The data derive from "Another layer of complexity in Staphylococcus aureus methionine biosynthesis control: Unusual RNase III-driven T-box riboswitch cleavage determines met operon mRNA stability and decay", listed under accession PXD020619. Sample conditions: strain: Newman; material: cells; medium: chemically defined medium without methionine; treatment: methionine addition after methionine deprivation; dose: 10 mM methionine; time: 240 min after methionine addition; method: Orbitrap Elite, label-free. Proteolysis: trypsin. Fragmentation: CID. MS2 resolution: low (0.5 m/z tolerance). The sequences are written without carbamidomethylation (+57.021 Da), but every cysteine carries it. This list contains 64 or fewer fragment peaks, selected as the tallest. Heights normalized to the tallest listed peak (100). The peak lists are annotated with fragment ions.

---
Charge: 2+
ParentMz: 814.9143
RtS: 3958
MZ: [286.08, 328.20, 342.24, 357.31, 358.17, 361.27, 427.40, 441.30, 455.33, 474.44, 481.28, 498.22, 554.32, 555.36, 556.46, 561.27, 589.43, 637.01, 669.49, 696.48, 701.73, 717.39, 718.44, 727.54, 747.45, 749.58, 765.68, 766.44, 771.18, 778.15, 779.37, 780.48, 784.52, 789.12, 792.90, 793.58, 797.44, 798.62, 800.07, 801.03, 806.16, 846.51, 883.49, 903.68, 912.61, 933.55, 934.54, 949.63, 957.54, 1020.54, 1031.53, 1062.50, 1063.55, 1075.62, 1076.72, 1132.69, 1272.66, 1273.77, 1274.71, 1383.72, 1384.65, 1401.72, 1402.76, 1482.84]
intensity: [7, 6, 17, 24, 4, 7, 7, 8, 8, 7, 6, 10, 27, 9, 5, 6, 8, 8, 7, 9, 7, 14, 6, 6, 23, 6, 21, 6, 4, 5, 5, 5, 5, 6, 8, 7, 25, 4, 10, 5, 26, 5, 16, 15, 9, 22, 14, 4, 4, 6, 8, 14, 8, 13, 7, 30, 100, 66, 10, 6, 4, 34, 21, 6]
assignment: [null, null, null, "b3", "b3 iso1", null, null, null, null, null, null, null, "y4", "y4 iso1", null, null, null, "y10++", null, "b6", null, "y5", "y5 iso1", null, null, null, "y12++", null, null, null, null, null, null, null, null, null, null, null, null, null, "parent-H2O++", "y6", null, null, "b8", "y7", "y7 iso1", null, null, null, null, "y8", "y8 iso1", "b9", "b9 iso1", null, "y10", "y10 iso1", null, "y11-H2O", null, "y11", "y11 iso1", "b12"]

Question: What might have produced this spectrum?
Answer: VKEPLESEYPYFK
Assignment confidence: 99%
Lower-ranked matches: none

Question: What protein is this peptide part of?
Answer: Alanine dehydrogenase 2 (ald2, Q99TF4), residues 73 to 85.